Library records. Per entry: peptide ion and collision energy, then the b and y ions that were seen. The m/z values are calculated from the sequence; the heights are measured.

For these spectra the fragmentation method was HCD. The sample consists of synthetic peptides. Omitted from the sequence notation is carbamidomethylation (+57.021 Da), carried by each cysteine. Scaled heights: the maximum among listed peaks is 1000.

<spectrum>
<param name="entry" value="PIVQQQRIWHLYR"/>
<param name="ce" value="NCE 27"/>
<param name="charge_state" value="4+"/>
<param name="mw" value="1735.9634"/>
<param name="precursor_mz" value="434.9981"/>
<moz>175.119 211.144 294.666 310.213 338.182 425.748 429.575 433.907 451.266 476.593 482.290 509.616 522.299 547.311 586.328 588.325 643.859 650.357 714.386 763.921 774.405</moz>
<h>115 272 64 39 199 61 45 27 391 185 39 1000 35 509 131 146 56 609 738 270 47</h>
<ion>"y1" "b2" "y4^2" "b3" "y2" "b7^2" "b10^3" "y9^3" "y3" "y10^3" "b8^2" "y11^3" "y7^2" "y12^3" "y8^2" "y4" "b10^2" "y9^2" "y10^2" "y11^2" "y5"</ion>
</spectrum>

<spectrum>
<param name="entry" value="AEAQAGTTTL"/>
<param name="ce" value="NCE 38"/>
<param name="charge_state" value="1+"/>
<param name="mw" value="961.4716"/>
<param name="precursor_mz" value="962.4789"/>
<moz>132.102 201.087 233.150 272.124 334.197 400.183 471.220 528.241 629.289</moz>
<h>17 1000 142 435 22 212 80 22 10</h>
<ion>"y1" "b2" "y2" "b3" "y3" "b4" "b5" "b6" "b7"</ion>
</spectrum>

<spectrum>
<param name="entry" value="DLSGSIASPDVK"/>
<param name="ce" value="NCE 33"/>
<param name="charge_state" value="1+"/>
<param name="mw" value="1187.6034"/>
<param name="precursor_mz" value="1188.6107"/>
<moz>147.113 229.118 246.181 316.150 361.208 373.172 458.261 460.204 545.293 573.288 616.330 644.325 729.414 731.357 816.446 828.410 873.468 943.437 960.500 1042.505 1073.584</moz>
<h>34 35 316 30 54 40 1000 177 534 69 402 134 77 84 51 12 79 50 98 30 78</h>
<ion>"y1" "b2" "y2" "b3" "y3" "b4" "y4" "b5" "y5" "b6" "y6" "b7" "y7" "b8" "y8" "b9" "y9" "b10" "y10" "b11" "y11"</ion>
</spectrum>

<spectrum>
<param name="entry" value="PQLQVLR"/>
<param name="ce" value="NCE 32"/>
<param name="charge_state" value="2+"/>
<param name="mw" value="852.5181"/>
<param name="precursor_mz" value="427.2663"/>
<moz>175.119 226.119 288.203 515.330 628.414 756.473</moz>
<h>751 634 168 283 915 1000</h>
<ion>"y1" "b2" "y2" "y4" "y5" "y6"</ion>
</spectrum>

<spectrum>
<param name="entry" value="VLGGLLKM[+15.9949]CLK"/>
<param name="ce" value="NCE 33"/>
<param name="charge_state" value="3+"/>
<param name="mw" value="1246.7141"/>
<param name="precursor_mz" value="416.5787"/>
<moz>147.113 213.160 260.197 404.725 420.228 461.267 489.777 518.288 567.263 574.830 695.358 808.442</moz>
<h>870 507 400 194 153 152 262 1000 255 423 489 359</h>
<ion>"y1" "b2" "y2" "y6^2" "y3" "y7^2" "y8^2" "y9^2" "y4" "y10^2" "y5" "y6"</ion>
</spectrum>

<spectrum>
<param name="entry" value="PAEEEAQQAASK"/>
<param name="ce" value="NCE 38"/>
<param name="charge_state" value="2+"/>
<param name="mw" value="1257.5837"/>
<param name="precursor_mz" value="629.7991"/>
<moz>147.113 169.097 234.145 298.140 305.182 376.219 427.182 504.278 556.225 627.262 632.336 703.373 755.321 832.416 883.379 954.416 961.458 1090.501 1161.538</moz>
<h>176 1000 432 477 271 400 256 258 148 140 144 343 108 271 64 30 273 346 394</h>
<ion>"y1" "b2" "y2" "b3" "y3" "y4" "b4" "y5" "b5" "b6" "y6" "y7" "b7" "y8" "b8" "b9" "y9" "y10" "y11"</ion>
</spectrum>

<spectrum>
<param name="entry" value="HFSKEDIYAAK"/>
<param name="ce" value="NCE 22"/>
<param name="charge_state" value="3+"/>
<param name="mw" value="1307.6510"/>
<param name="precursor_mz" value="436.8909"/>
<moz>147.113 218.150 250.634 285.135 289.187 315.156 372.167 372.669 405.206 429.211 452.250 469.253 500.262 510.743 512.769 546.261 565.334 581.780 586.303 629.304 680.361 744.331 809.404</moz>
<h>467 189 84 237 197 258 75 715 87 330 805 73 215 103 309 335 406 397 1000 30 375 87 108</h>
<ion>"y1" "y2" "b4^2" "b2" "y3" "b5^2" "b3" "b6^2" "y7^2" "b7^2" "y4" "y8^2" "b4" "b8^2" "y9^2" "b9^2" "y5" "b10^2" "y10^2" "b5" "y6" "b6" "y7"</ion>
</spectrum>

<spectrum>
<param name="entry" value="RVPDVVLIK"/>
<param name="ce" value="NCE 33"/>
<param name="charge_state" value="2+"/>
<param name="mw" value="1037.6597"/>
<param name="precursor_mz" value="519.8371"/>
<moz>147.113 256.177 260.197 284.166 333.700 373.281 390.242 446.784 468.257 472.349 567.325 571.418 666.393 779.477 783.497 892.561</moz>
<h>452 23 305 16 94 88 28 14 229 17 454 49 926 1000 29 284</h>
<ion>"y1" "b2" "y2" "b5^2" "b6^2" "y3" "b7^2" "b8^2" "b4" "y4" "b5" "y5" "b6" "b7" "y7" "b8"</ion>
</spectrum>

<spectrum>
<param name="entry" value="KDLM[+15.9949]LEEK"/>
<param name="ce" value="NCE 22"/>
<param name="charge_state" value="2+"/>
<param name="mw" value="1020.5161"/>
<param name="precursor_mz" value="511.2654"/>
<moz>147.113 244.129 276.155 518.282 617.333 665.317 746.375 778.401 875.418 893.428</moz>
<h>234 123 682 96 40 38 582 229 341 1000</h>
<ion>"y1" "b2" "y2" "y4" "b5" "y5" "b6" "y6" "b7" "y7"</ion>
</spectrum>